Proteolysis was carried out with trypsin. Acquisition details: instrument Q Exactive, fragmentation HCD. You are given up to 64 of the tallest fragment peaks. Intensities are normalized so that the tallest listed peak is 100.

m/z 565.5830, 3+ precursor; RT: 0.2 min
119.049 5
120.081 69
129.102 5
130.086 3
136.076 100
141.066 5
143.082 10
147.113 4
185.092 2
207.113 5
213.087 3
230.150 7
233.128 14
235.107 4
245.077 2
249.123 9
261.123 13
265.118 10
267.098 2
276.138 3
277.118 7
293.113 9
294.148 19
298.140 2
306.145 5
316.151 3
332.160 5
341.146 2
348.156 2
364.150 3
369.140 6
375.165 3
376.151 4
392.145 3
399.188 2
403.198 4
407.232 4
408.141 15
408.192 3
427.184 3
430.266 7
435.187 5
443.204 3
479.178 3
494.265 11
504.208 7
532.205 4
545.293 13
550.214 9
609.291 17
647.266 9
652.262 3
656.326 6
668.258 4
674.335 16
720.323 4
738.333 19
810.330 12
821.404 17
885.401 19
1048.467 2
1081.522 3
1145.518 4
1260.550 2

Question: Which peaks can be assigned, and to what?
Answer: 147.113 y1 +K; 294.148 y2 +M[+15.9949]; 407.232 y3 +L; 494.265 y4 +S; 609.291 y5 +D; 738.333 y6 +E; 885.401 y7 +F; 443.204 y7^2; 1048.467 y8 +Y; 1145.518 y9 +P; 1260.550 y10 +D; 143.082 b2 +AA; 306.145 b3 +Y; 435.187 b4 +E; 550.214 b5 +D; 647.266 b6 +P; 810.330 b7 +Y; 129.102 y1-18; 130.086 y1-17; 230.150 y2-64; 276.138 y2-18; 277.118 y2-17; 430.266 y4-64; 545.293 y5-64; 674.335 y6-64; 720.323 y6-18; 821.404 y7-64; 1081.522 y9-64; 532.205 b5-18; 185.092 internal-DP-28; 207.113 internal-AY-28; 213.087 internal-DP; 233.128 internal-PY-28; 235.107 internal-AY; 245.077 internal-ED; 261.123 internal-PY; 265.118 internal-YE-28; 293.113 internal-YE; 298.140 internal-DSL-18; 316.151 internal-DSL; 348.156 internal-SLM[+15.9949]; 364.150 internal-AYE; 376.151 internal-DPY; 392.145 internal-FED; 408.141 internal-YED; 408.192 internal-PYF; 479.178 internal-AYED; 652.262 internal-PYFED; 120.081 immonium F; 136.076 immonium Y

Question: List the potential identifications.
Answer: AAYEDPYFEDSLM[+15.9949]K
Probability correct: 99%
Other possibilities: none close